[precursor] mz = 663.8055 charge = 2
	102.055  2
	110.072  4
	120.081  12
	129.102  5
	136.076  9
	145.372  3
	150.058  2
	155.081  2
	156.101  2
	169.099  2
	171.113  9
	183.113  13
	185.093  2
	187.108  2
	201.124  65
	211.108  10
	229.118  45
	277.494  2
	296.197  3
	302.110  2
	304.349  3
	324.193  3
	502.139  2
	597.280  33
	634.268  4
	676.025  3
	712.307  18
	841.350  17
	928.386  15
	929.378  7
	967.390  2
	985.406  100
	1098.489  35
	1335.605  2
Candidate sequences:
1) EVIGSEDFRGSM - 99%
Elemental formula: C55H87N15O21S | Matched intensity: 84% | Bonds covered: 7 of 11 | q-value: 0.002 | Observed mass: 1325.596 Da
Peak annotations:
150.058: y1
597.280: y5
712.307: y6
841.350: y7
928.386: y8
985.406: y9
1098.489: y10
229.118: b2
967.390: y9-H2O
211.108: b2-H2O
324.193: b3-H2O
102.055: a1
201.124: a2
171.113: internal IG
120.081: imm F

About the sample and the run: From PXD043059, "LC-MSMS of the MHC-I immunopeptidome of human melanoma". The sample is from Homo sapiens. Sample conditions: extract: MHC class I immunoprecipitated peptides. These peptides were analyzed without prior protease digestion. Measurements were performed with orbitrap as the instrument.